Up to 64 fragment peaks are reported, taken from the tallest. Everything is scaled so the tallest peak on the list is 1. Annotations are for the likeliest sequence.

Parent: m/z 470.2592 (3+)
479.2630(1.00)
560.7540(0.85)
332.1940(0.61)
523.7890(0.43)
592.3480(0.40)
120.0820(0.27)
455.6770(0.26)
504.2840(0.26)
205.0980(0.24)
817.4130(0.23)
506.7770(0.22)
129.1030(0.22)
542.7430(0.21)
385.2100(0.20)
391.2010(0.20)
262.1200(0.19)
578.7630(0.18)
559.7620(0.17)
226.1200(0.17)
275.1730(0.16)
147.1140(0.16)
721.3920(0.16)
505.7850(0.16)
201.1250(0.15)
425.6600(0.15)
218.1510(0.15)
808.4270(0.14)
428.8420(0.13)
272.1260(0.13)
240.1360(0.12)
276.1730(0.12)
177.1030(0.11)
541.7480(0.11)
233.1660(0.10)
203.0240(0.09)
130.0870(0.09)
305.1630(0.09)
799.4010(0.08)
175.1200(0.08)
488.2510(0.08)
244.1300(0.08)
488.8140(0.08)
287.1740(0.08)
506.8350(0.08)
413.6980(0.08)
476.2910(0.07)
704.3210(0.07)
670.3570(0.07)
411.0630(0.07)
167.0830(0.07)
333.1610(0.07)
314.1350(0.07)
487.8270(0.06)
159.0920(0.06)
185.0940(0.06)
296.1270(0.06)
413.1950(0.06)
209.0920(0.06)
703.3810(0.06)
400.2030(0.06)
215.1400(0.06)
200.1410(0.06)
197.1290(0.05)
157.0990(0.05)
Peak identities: immonium F (120.0820) | y1-H2O (129.1030) | y1-NH3 (130.0870) | y1 (147.1140) | internal PS-CO (157.0990) | internal PS-H2O (167.0830) | internal FG-CO (177.1030) | internal PS (185.0940) | y2-H2O (200.1410) | y2-NH3 (201.1250) | internal FG (205.0980) | y2 (218.1510) | y5(2+) (240.1360) | b4-NH3(2+) (244.1300) | internal FGG (262.1200) | y3 (275.1730) | b2 (276.1730) | internal PSE-H2O (296.1270) | internal PSE (314.1350) | y4 (332.1940) | b3 (391.2010) | b7-H2O(2+) (400.2030) | a4 (476.2910) | y5 (479.2630) | b4 (504.2840) | y6 (592.3480) | b6-H2O (670.3570) | y7-H2O (703.3810) | y7 (721.3920) | b7-H2O (799.4010) | y8 (808.4270) | b7 (817.4130)
Sequences that fit:
* FKDIPSEIFGGAK [0.99]
PTMs: none
Formula: C66H101N15O19
Precursor error: +11.3 ppm
Intensity explained: 55%
Bonds covered: 11 of 12
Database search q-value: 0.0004
Precursor neutral mass: 1407.756 Da

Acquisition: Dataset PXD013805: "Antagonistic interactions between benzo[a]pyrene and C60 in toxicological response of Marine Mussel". Origin (species): Mytilus galloprovincialis. Digestive gland homogenised in RIPA buffer; 100 µg protein digested by FASP with trypsin, STAGE-tip cleanup; nano RSLC separation, positive ESI on Orbitrap Velos Pro, data-dependent top-10 CID, label-free. Recorded for this sample: material: digestive gland. The protein sample was treated with trypsin for digestion. What were the spectra measured on? LTQ Orbitrap Velos.